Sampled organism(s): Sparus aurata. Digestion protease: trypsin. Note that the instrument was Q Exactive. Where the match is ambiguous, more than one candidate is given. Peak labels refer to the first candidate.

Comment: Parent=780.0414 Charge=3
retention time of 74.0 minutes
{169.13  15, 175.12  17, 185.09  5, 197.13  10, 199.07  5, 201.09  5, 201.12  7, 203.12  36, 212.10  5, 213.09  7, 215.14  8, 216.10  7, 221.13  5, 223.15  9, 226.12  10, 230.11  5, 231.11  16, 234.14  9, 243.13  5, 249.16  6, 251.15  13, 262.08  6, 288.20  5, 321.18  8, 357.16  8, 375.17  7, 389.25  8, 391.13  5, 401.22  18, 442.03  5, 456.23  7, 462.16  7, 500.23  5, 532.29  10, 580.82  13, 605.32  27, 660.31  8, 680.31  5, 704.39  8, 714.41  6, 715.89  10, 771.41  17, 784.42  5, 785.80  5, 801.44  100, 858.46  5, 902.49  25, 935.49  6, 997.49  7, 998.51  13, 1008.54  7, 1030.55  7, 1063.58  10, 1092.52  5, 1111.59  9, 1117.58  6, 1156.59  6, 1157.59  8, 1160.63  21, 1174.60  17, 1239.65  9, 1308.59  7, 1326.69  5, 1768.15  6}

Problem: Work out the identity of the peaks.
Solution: 169.13 (int(PV-28)), 175.12 (y(1)), 197.13 (int(PV)), 201.09 (int(EA)), 201.12 (int(VT)), 203.12 (a(2)), 212.10 (int(TQ-18)), 215.14 (int(TL)), 216.10 (int(SQ)), 230.11 (int(TQ)), 231.11 (b(2)), 262.08 (int(TC(+57.02))), 288.20 (y(2)), 357.16 (b(4)-18), 375.17 (b(4)), 389.25 (y(3)), 391.13 (int(TC(+57.02)E)), 401.22 (y(7)^2), 456.23 (b(5)-18), 462.16 (int(TC(+57.02)EA)), 605.32 (y(5)), 704.39 (y(6)), 784.42 (y(7)-17), 801.44 (y(7)), 902.49 (y(8)), 1030.55 (y(9)), 1117.58 (y(10)), 1156.59 (y(11)-18), 1174.60 (y(11))

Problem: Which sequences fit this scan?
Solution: MVGSVTC(+57.02)EATQGSQTPVSETLR 99%

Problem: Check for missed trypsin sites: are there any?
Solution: There are none.